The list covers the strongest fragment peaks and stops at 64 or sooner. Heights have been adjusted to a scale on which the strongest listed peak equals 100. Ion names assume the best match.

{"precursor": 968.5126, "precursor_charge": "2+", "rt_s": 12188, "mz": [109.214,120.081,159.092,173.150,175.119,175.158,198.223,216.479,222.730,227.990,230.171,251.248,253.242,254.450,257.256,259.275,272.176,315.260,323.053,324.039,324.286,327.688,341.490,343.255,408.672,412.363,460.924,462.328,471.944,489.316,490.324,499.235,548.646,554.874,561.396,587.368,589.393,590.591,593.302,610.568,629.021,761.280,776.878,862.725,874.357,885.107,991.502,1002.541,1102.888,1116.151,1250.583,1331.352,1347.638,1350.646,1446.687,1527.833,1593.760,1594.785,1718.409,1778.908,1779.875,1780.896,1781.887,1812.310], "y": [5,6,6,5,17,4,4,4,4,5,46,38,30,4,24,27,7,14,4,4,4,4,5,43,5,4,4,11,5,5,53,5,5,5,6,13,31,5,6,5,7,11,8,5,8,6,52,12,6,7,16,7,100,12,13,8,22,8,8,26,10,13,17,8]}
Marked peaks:
| m/z | ion |
|---|---|
| 175.119 | y1 |
| 587.368 | y4 |
| 991.502 | y8 |
| 1250.583 | y11 |
| 1347.638 | y12 |
| 1593.760 | y14 |
| 343.255 | b1 |
| 490.324 | b2 |
| 589.393 | b3 |
| 1002.541 | b8 |
| 315.260 | a1 |
| 462.328 | a2 |
| 561.396 | a3 |
| 120.081 | F immonium |
| 159.092 | W immonium |
| 230.171 | cleaved tag |
Top hit: [+229.1629]-LFVPGSDGMSEIWLR
Confidence: firm
Not ruled out: none in contention
Modified residues: a TMT 6/10/11-plex tag on the N-terminus
Formula: C86[13C]4H139N20[15N]O24S
Calculated mass: 1935.0127 Da
Intensity explained: 51%
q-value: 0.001
Observed mass: 1935.011 Da
Stretches of unproven order: G5-D7, M9-E11, I12-L14

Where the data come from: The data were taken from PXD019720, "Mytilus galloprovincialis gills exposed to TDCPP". Organism of origin: Mytilus galloprovincialis. Gill proteins extracted in urea/thiourea/CHAPS, pooled (4 gills), acetone-precipitated, reduced, alkylated, trypsin-digested, TMT6plex-labelled, high-pH reversed-phase fractionated (8 fractions); nanoLC-MS/MS on an LTQ Orbitrap Elite. Sample details: run type: fraction series; material: gills; mixed conditions: control, solvent control (acetone) and TDCPP 10 µg/L at 7 and 28 days; extract: high pH reversed-phase peptide fraction; fraction: fraction 7. Proteins were proteolysed with trypsin. The instrument used was LTQ Orbitrap Elite.